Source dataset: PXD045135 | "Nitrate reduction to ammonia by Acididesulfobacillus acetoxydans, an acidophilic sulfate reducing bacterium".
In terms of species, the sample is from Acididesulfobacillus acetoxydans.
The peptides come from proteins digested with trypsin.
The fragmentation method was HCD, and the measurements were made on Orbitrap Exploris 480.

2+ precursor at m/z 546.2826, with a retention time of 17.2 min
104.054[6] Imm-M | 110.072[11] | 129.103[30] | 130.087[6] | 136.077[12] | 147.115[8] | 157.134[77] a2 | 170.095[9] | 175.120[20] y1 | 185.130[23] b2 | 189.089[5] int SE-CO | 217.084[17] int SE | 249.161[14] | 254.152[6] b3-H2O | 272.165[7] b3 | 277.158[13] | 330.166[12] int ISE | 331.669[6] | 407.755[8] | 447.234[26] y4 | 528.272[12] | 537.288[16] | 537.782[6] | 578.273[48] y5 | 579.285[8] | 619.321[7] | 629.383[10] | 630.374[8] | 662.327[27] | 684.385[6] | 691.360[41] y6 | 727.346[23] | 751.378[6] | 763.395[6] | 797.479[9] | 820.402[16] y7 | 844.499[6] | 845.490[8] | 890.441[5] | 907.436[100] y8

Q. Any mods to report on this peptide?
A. Negative.

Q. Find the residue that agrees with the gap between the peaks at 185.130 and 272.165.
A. A gap of 87.035 fits serine (S), residue mass 87.032.

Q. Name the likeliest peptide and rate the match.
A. AISELMTNGR
How sure: 99%

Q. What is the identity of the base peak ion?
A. m/z 907.436 is assigned as y8, that is, the last 8 residues (SELMTNGR), charge 1+.

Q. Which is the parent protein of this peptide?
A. AsnC-type helix-turn-helix domain protein (DEACI_0426, A0A8S0W9R3), residues 8 to 17.